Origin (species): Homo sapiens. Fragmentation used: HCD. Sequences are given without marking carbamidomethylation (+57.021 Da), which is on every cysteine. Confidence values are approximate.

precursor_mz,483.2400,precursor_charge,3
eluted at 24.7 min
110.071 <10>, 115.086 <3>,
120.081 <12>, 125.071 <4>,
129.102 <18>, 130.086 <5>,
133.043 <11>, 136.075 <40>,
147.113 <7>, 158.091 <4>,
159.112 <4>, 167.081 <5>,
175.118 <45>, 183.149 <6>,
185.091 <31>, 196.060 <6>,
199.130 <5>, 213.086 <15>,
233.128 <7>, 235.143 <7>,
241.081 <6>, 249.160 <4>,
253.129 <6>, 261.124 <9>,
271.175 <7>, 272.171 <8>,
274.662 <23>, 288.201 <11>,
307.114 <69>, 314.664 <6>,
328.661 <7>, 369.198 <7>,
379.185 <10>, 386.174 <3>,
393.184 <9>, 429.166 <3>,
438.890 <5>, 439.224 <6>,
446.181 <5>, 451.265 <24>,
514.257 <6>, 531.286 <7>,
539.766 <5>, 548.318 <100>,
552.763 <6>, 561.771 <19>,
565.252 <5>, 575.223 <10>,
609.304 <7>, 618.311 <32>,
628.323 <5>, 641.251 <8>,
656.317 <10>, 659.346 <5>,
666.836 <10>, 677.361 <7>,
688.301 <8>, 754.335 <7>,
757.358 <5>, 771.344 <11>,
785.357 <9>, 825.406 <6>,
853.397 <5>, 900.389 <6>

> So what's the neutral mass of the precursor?
With 1.00728 as the proton mass, (m/z − 1.00728) × 3 = 1446.698 Da.

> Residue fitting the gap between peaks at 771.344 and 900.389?
With a residue mass of 129.043, glutamate (E) matches the gap of 129.045.

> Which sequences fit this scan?
DPIRCEEPYLR (secure, 99%)

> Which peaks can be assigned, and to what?
imm C(cam) at 133.043 | imm Y at 136.075 | y1-NH3+ at 158.091 | y1+ at 175.118 | a2+ at 185.091 | b2+ at 213.086 | b4-NH3++ at 233.128 | PY internal at 261.124 | y2-NH3+ at 271.175 | y4++ at 274.662 | y2+ at 288.201 | b6++ at 386.174 | RCE internal at 446.181 | y3+ at 451.265 | y4-NH3+ at 531.286 | y4+ at 548.318 | y8-H2O++ at 552.763 | y8++ at 561.771 | RCEE internal at 575.223 | y9-H2O++ at 609.304 | y9++ at 618.311 | PIRCE internal at 656.317 | y5-H2O+ at 659.346 | y10++ at 666.836 | y5+ at 677.361 | b6+ at 771.344 | PIRCEE internal at 785.357 | b7+ at 900.389

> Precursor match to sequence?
+3.9 ppm, based on a calculated m/z of 483.2381.

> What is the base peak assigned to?
The peak at m/z 548.318 is y4+: the last 4 residues (PYLR), charge 1+.